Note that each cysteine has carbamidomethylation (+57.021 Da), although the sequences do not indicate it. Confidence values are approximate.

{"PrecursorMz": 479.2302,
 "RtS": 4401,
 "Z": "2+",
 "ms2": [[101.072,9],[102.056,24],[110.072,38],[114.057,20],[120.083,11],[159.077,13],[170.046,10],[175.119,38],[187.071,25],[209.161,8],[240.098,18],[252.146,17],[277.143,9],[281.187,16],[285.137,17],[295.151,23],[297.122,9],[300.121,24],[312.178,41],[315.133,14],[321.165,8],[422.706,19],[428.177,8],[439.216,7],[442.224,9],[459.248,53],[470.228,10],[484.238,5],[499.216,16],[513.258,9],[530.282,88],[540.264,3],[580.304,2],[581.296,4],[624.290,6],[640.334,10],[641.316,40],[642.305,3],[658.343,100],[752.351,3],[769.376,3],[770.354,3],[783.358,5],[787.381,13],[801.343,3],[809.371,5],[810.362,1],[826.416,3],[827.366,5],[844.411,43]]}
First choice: [Acetyl]-AGEQAFHR
Chance of being right: 99%
PTMs: acetylation on the N-terminus
Elemental formula: C41H60N14O13
Monoisotopic mass: 956.4464 Da
Matched intensity: 84%
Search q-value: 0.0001
Precursor neutral mass: 956.446 Da
Stretches of unproven order: none
Annotated peaks: {"Imm-Q": 101.07, "Imm-E": 102.06, "Imm-H": 110.07, "b1": 114.06, "Imm-F": 120.08, "internal-GE-CO": 159.08, "y1": 175.12, "internal-GE": 187.07, "internal-FH": 285.14, "y2-NH3": 295.15, "internal-GEQ-H2O": 297.12, "b3": 300.12, "y2": 312.18, "internal-GEQ": 315.13, "y5-NH3++": 321.17, "y7++": 422.71, "b4": 428.18, "y3-NH3": 442.22, "y3": 459.25, "prec-H2O++": 470.23, "b5": 499.22, "y4-NH3": 513.26, "y4": 530.28, "y5-NH3": 641.32, "y5": 658.34, "y6-H2O": 769.38, "y6-NH3": 770.35, "y6": 787.38, "y7-NH3": 827.37, "y7": 844.41}

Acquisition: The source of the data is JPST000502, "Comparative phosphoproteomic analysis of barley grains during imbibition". The sample: organism: Hordeum vulgare; strain: Golden Promise; material: embryo; extract: phosphopeptide enrichment (HAMMOC, titania). Digest: trypsin. MS/MS acquired on TripleTOF 5600.